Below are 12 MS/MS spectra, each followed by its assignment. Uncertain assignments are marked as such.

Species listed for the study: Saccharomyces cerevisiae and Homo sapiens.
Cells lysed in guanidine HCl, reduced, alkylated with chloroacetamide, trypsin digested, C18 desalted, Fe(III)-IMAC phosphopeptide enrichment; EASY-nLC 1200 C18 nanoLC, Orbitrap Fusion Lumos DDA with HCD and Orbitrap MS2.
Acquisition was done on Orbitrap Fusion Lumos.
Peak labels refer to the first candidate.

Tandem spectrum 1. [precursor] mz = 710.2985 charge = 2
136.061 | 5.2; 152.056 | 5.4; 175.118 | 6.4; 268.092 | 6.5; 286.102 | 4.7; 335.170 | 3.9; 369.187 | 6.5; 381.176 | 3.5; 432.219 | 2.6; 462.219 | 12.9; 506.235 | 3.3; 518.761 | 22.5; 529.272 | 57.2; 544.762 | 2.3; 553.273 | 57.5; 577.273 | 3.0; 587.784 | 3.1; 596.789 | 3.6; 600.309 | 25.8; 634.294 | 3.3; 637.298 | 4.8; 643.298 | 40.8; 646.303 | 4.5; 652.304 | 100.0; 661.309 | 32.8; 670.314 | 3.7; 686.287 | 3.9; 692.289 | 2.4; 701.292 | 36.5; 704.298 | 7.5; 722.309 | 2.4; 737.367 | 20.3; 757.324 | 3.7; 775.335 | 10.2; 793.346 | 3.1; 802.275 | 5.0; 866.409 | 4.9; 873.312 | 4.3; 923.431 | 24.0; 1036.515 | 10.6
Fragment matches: {"y1+": 175.118, "y4+": 432.219, "y5+": 529.272, "y6+": 600.309, "y7+": 737.367, "y7++": 369.187, "y8+": 866.409, "y9+": 923.431, "y9++": 462.219, "y10+": 1036.515, "y10++": 518.761, "y11-H3PO4++": 553.273, "y12-H3PO4++": 596.789, "b3-H3PO4+": 286.102, "b7-H3PO4+": 722.309, "b7-H2O+": 802.275, "b8-H3PO4+": 793.346, "b8-H2O+": 873.312, "p-H3PO4++": 661.309, "p-H2O++": 701.292}
Assignment: ESS[Phospho]IGEHAPGAER
Est. probability: 0.90
Alternative assignments: ES[Phospho]SIGEHAPGAER (0.10)
Positional isomers that this scan does not fully resolve.
Theoretical neutral mass: 1418.5827 Da
Precursor mass error: -0.2 ppm

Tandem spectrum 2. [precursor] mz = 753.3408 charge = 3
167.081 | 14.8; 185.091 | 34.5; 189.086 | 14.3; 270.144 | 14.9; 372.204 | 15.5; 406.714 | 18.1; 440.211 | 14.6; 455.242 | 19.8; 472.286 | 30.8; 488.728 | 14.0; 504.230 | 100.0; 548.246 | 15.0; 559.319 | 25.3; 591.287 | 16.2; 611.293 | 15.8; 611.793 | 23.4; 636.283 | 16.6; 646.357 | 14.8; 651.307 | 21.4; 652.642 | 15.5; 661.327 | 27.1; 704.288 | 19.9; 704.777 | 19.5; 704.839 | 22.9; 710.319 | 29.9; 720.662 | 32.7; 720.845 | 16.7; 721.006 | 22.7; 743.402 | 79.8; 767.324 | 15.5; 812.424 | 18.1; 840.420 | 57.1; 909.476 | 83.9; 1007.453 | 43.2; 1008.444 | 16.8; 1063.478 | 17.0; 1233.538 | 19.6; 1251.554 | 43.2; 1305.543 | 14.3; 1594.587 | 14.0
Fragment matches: none made
Assignment: no peptide assigned

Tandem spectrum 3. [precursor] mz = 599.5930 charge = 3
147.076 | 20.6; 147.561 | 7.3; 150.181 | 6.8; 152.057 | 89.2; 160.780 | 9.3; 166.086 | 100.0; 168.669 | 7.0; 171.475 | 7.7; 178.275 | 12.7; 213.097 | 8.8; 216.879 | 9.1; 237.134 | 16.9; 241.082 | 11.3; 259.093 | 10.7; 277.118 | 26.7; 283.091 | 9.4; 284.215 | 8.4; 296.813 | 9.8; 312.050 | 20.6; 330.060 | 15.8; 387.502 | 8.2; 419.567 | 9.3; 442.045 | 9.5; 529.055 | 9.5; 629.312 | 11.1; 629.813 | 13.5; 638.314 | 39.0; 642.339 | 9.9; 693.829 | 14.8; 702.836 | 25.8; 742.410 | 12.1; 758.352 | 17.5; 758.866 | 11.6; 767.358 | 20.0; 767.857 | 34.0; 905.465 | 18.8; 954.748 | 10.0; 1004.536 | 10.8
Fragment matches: {"y1+": 166.086, "b7+": 742.410, "b8+": 905.465, "b9+": 1004.536, "y2-H2O+": 277.118, "b12-H3PO4++": 638.314, "b13-H3PO4++": 702.836, "b14-H3PO4++": 767.358, "b14-H3PO4++ 13C": 767.857}
Assignment: KKELGDAYVS[Phospho]SDEEF
Est. probability: 0.50
Alternative assignments: KKELGDAYVSS[Phospho]DEEF (0.50)
Positional isomers that this scan does not fully resolve.

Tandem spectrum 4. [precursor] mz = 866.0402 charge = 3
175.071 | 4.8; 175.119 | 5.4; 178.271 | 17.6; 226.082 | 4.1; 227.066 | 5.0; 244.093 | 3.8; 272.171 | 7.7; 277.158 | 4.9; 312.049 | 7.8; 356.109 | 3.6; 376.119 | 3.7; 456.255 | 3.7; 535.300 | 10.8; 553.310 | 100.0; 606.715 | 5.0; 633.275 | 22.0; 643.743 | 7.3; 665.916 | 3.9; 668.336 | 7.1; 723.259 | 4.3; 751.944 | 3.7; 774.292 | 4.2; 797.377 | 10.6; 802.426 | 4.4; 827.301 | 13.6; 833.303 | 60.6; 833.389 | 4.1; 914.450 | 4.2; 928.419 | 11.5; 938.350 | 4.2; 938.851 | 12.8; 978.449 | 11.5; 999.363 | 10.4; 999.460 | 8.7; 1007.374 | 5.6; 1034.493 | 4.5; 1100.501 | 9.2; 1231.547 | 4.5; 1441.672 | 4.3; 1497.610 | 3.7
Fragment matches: {"y1+": 175.119, "y2+": 272.171, "y4+": 456.255, "y5+": 553.310, "y5++": 277.158, "y6+": 668.336, "y7+": 797.377, "y8+": 928.419, "y9+": 999.460, "y10+": 1100.501, "y11+": 1231.547, "y13+": 1441.672, "y15++": 833.389, "b2+": 175.071, "y5-H2O+": 535.300, "b3-H2O+": 244.093, "int. MED": 376.119}
Assignment: SSSSTS[Phospho]LNSHSPLMTAMEDPPSPR
Est. probability: 0.20
Alternative assignments: SSS[Phospho]STSLNSHSPLMTAMEDPPSPR (0.20); SSSS[Phospho]TSLNSHSPLMTAMEDPPSPR (0.15); SSSSTSLNSHS[Phospho]PLMTAMEDPPSPR (0.15)
Positional isomers that this scan does not fully resolve.

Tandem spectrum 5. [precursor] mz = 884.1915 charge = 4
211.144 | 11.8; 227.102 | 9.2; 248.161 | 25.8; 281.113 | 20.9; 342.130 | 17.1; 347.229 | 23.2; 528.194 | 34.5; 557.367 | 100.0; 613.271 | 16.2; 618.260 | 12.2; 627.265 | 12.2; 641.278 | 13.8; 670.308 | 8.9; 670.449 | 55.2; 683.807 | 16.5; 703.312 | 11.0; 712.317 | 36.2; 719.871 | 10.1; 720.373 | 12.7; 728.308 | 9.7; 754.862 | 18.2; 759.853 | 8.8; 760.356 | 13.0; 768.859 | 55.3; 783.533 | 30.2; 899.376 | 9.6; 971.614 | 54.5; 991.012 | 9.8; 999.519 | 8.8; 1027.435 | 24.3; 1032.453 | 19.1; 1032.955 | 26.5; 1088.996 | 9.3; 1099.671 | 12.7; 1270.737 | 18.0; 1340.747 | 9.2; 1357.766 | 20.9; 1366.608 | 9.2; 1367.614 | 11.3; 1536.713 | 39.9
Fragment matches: none made
Assignment: not identified

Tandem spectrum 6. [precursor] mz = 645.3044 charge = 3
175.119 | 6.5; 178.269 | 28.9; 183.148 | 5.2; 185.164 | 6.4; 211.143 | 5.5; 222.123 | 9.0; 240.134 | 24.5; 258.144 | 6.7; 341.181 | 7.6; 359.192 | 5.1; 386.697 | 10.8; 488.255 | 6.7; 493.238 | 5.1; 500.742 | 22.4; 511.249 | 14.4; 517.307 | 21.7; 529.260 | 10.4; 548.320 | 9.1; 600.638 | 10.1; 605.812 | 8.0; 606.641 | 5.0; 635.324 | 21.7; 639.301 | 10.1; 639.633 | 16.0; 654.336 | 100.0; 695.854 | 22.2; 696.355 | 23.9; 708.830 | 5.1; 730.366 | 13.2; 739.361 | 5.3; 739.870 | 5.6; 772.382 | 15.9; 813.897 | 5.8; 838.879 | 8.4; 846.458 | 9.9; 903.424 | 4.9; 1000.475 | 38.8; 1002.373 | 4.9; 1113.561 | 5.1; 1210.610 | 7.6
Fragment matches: {"y1+": 175.119, "y4+": 488.255, "y5+": 635.324, "y6+": 772.382, "y6++": 386.697, "y7+": 903.424, "y8+": 1000.475, "y8++": 500.742, "y9+": 1113.561, "y10+": 1210.610, "y10++": 605.812, "y11++": 654.336, "y14++": 838.879, "b2+": 258.144, "b3+": 359.192, "y12-H3PO4++": 695.854, "b2-H2O+": 240.134, "b3-H2O+": 341.181, "b5-H3PO4+": 529.260, "p-H2O+++": 639.301, "p-NH3+++": 639.633, "int. PL-CO": 183.148, "int. PL": 211.143, "y12-H3PO4++ 13C": 696.355}
Assignment: EKTST[Phospho]PPLPMHFNAQR
Est. probability: 0.90
Alternative assignments: EKTS[Phospho]TPPLPMHFNAQR (0.05)
Positional isomers that this scan does not fully resolve.
Theoretical neutral mass: 1932.8917 Da
Precursor mass error: -0.2 ppm

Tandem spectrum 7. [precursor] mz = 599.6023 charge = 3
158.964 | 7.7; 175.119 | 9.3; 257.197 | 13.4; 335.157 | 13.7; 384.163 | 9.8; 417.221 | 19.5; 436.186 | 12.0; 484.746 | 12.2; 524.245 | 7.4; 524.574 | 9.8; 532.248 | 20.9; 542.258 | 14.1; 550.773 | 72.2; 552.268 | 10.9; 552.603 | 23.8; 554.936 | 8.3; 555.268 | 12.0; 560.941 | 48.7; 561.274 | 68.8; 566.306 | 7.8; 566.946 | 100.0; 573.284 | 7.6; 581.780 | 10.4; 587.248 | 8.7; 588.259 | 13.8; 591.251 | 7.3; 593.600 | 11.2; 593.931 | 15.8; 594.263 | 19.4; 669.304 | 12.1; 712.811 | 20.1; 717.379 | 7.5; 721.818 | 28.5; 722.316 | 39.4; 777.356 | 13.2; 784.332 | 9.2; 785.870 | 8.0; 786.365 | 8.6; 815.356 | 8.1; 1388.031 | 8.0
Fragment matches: {"y1+": 175.119, "y4+": 417.221, "y5+": 532.248, "y6+": 669.304, "y6++": 335.157, "y7+": 784.332, "y8++": 436.186, "y11++": 587.248, "b2+": 257.197, "y14-H3PO4++": 721.818, "y15-H3PO4++": 785.870, "p-H3PO4+++": 566.946, "p-H2O+++": 593.600, "p-NH3+++": 593.931, "p-NH3+++ 13C": 594.263, "y14-H3PO4++ 13C": 722.316, "y15-H3PO4++ 13C": 786.365}
Assignment: KKS[Phospho]SISNTSDHDGANR
Est. probability: 0.50
Alternative assignments: KKSS[Phospho]ISNTSDHDGANR (0.40); KKSSIS[Phospho]NTSDHDGANR (0.05)
Positional isomers that this scan does not fully resolve.

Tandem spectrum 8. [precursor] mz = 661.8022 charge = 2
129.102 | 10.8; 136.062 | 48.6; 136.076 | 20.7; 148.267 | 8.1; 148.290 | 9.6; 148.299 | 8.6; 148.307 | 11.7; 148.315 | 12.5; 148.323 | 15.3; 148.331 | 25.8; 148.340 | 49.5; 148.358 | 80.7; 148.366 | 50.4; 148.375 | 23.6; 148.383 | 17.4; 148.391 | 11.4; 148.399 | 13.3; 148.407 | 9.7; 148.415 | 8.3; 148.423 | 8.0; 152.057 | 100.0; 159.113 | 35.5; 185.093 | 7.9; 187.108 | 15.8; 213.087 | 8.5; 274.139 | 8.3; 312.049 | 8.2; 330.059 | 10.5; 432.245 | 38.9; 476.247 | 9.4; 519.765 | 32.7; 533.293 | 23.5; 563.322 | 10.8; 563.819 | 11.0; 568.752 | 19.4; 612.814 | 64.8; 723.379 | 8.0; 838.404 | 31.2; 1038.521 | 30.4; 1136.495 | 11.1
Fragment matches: none made
Assignment: unknown

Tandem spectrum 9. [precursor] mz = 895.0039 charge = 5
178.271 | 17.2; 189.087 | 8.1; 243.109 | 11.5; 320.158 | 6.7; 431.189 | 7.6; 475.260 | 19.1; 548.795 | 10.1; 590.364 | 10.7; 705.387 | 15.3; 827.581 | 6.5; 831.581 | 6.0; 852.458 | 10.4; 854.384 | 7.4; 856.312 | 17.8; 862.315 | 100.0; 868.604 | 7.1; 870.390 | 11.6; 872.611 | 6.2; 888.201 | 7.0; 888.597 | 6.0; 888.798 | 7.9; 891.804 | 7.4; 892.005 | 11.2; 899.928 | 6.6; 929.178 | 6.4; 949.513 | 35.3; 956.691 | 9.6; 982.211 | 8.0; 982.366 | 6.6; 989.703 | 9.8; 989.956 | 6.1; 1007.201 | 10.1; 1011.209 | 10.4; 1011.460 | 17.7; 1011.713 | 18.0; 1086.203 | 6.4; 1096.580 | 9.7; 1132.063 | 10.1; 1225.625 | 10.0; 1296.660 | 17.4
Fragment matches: none made
Assignment: no reliable match

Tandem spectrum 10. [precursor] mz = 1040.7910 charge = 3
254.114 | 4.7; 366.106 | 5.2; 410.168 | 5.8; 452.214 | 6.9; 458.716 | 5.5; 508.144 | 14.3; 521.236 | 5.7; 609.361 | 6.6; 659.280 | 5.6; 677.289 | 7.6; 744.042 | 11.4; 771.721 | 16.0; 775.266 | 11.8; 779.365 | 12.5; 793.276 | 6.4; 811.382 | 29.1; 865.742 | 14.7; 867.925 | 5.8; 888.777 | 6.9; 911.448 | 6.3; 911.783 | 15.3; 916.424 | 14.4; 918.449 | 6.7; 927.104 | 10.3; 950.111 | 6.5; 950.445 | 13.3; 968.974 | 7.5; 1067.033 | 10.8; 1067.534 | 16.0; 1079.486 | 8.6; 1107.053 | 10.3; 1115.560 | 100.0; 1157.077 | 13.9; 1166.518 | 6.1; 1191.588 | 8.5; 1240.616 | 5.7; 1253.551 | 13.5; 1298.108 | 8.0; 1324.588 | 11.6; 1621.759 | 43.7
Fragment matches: {"y7+": 779.365, "y8+": 916.424, "y8++": 458.716, "y9+": 1079.486, "y10+": 1166.518, "y11+": 1253.551, "y12+": 1324.588, "y15+": 1621.759, "y15++": 811.382, "y16++": 867.925, "y17++": 918.449, "y18++": 968.974, "y20++": 1067.033, "y21++": 1115.560, "y24++": 1298.108, "y26+++": 927.104, "y21-NH3++": 1107.053, "y22-H3PO4++": 1157.077, "b5-H2O+": 508.144, "b8-H3PO4+": 793.276, "int. PST[Phospho]": 366.106, "int. PPVTTL": 609.361, "int. PST[Phospho]PPV": 659.280, "y20++ 13C": 1067.534}
Assignment: SSS[Phospho]PSPST[Phospho]PPVTTLPSLASSYHSNTQSSR
Est. probability: 0.30
Alternative assignments: SSSPS[Phospho]PST[Phospho]PPVTTLPSLASSYHSNTQSSR (0.15); SSS[Phospho]PS[Phospho]PSTPPVTTLPSLASSYHSNTQSSR (0.15); SS[Phospho]SPSPST[Phospho]PPVTTLPSLASSYHSNTQSSR (0.10)
Positional isomers that this scan does not fully resolve.

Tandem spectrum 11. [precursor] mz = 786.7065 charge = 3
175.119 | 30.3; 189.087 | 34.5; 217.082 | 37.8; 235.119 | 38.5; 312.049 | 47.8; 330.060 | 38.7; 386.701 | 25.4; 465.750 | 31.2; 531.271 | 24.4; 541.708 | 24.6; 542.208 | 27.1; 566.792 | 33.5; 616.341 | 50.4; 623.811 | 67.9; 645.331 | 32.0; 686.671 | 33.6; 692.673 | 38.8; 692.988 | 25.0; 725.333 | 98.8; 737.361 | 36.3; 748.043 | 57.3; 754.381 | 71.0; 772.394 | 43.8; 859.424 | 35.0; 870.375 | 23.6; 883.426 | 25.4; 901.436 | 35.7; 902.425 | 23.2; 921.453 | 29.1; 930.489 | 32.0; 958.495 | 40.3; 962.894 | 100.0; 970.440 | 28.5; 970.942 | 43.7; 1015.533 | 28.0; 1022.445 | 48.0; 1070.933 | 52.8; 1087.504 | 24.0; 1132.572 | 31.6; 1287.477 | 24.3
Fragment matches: {"y1+": 175.119, "y5+": 616.341, "y7+": 870.375, "y16++": 970.440, "y17+++": 692.988, "y18++": 1087.504, "y18+++": 725.333, "b8+": 930.489, "b8++": 465.750, "b9++": 531.271, "b10+": 1132.572, "b10++": 566.792, "b11++": 623.811, "b17++": 970.942, "y7-H3PO4+": 772.394, "y7-H3PO4++": 386.701, "y8-H3PO4+": 901.436, "y16-H3PO4++": 921.453, "y8-H3PO4+ 13C": 902.425}
Assignment: LAPHHNIFMANLESS[Phospho]PTKDR
Est. probability: 0.90
Alternative assignments: LAPHHNIFMANLES[Phospho]SPTKDR (0.10)
Positional isomers that this scan does not fully resolve.
Theoretical neutral mass: 2357.0988 Da
Precursor mass error: -0.5 ppm

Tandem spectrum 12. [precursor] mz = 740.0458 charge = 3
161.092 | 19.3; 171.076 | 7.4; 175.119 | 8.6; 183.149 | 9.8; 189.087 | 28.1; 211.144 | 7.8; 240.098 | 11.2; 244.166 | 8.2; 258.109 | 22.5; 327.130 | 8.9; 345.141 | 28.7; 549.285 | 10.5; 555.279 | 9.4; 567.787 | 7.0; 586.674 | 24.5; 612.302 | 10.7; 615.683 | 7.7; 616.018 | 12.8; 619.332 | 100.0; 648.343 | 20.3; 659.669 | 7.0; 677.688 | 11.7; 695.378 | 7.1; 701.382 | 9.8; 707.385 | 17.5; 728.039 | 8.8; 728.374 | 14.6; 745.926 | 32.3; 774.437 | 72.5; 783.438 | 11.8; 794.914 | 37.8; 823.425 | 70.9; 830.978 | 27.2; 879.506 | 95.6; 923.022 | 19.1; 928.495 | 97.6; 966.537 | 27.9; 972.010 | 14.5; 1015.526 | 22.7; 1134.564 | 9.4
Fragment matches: none made
Assignment: no confident match